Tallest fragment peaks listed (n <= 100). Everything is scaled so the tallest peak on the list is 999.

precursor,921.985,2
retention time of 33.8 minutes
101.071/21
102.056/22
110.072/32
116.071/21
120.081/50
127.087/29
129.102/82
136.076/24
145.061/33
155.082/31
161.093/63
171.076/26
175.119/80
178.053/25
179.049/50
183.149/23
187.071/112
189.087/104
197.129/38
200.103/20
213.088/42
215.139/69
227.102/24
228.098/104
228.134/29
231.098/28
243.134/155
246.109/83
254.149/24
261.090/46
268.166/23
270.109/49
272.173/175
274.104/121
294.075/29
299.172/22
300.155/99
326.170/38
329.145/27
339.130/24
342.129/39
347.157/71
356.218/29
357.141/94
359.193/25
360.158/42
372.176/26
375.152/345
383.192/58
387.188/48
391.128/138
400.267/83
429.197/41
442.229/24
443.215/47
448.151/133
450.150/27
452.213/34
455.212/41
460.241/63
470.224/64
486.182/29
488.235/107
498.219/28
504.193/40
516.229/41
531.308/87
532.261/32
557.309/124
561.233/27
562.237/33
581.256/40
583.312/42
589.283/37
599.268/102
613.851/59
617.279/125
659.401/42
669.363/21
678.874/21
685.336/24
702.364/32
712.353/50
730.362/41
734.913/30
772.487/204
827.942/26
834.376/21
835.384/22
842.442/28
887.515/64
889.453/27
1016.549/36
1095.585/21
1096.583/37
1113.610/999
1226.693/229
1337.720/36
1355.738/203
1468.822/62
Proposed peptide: TSGEIELPEDLKMKPR
P(correct): 0.99
Also possible: none
Mods: none
Chemical formula: C79H135N21O27S
Calculated monoisotopic mass: 1841.9557 Da
Matched intensity: 74%
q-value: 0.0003
Peaks accounted for: 102.056 [imm E], 145.061 [internal SG], 161.093 [a2], 171.076 [b2-H2O], 175.119 [y1], 187.071 [internal GE], 189.087 [b2], 215.139 [internal EI-CO], 227.102 [internal PE], 228.098 [b3-H2O], 243.134 [internal EI], 246.109 [b3], 272.173 [y2], 274.104 [internal SGE], 300.155 [internal GEI], 342.129 [internal PED], 347.157 [a4], 356.218 [internal IEL], 357.141 [b4-H2O], 372.176 [internal EIE], 375.152 [b4], 387.188 [internal SGEI], 400.267 [y3], 429.197 [internal GEIE], 455.212 [internal LPED], 460.241 [a5], 470.224 [b5-H2O], 488.235 [b5], 531.308 [y4], 557.309 [y9^2+], 583.312 [internal PEDLK], 589.283 [a6], 599.268 [b6-H2O], 613.851 [y10^2+], 617.279 [b6], 659.401 [y5], 669.363 [y11-H2O^2+], 702.364 [a7], 712.353 [b7-H2O], 730.362 [b7], 734.913 [y12^2+], 772.487 [y6], 827.942 [y14^2+], 887.515 [y7], 1016.549 [y8], 1096.583 [y9-NH3], 1113.610 [y9], 1226.693 [y10], 1337.720 [y11-H2O], 1355.738 [y11], 1468.822 [y12]

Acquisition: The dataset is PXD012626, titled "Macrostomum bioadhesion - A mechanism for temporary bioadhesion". Species of origin: Macrostomum lignano. Experimental condition: strain: DV1. Enzyme: trypsin. Mass spectrometer: Q Exactive. Fragmentation method: HCD.